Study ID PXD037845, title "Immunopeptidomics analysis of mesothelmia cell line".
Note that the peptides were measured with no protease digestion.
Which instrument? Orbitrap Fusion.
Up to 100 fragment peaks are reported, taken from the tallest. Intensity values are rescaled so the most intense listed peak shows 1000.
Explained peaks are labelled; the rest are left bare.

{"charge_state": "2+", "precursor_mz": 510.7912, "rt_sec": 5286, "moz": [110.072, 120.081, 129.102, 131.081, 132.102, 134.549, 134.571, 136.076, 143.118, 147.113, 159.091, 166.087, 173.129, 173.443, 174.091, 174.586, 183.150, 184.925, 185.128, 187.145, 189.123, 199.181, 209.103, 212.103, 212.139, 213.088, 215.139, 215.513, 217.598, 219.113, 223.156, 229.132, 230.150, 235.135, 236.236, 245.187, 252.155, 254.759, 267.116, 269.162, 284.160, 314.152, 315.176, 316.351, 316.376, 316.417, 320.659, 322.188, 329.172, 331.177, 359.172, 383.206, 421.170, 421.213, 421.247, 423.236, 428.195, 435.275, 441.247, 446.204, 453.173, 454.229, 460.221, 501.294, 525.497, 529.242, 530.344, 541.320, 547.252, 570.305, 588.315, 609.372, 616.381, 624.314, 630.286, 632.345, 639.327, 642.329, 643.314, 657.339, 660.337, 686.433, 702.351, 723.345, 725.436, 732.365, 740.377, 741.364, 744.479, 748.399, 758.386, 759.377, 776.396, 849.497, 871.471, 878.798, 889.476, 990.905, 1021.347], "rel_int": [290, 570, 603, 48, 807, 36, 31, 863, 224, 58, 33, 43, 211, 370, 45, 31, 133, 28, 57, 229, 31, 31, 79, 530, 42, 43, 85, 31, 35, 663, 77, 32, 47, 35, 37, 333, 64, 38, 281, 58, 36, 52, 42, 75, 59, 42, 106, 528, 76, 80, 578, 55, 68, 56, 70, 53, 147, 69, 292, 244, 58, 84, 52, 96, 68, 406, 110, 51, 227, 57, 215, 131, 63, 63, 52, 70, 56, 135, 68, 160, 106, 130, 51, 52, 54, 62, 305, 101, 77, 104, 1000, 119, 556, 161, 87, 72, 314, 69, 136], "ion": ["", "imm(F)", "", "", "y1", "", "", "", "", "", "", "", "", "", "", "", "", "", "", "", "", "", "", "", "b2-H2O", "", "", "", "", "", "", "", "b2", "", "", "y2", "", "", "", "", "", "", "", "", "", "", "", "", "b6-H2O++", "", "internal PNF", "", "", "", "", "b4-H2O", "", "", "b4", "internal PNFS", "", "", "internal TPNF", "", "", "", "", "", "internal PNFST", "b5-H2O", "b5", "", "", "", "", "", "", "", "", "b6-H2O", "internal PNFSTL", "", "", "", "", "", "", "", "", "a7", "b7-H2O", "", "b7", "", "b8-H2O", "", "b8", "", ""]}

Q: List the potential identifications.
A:
  KTPNFSTLL [0.99]